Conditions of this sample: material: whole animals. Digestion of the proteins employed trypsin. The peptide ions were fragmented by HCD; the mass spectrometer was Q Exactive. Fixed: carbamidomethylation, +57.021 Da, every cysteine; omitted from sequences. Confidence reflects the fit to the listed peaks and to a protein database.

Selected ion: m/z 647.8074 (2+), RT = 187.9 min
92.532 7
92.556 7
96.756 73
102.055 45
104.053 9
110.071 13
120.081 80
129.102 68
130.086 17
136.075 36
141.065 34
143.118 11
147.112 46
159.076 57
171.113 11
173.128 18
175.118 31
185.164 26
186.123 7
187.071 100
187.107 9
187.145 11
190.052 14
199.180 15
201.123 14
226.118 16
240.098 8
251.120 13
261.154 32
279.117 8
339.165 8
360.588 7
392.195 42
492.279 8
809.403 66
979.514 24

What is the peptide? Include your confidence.
GEEGLGFNVMGGK (99%)

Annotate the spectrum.
102.055 → immonium E
104.053 → immonium M
120.081 → immonium F
129.102 → y(1)-H2O
130.086 → y(1)-NH3
143.118 → GL-CO internal
147.112 → y(1)
159.076 → a(2)
171.113 → GL internal
186.123 → y(2)-H2O
187.071 → b(2)
187.107 → y(2)-NH3
261.154 → y(3)
392.195 → y(4)
809.403 → y(8)
979.514 → y(10)

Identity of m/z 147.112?
That's y(1) at m/z 147.112, in other words the last residue (K), charge 1+.

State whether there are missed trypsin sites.
No missed cleavages.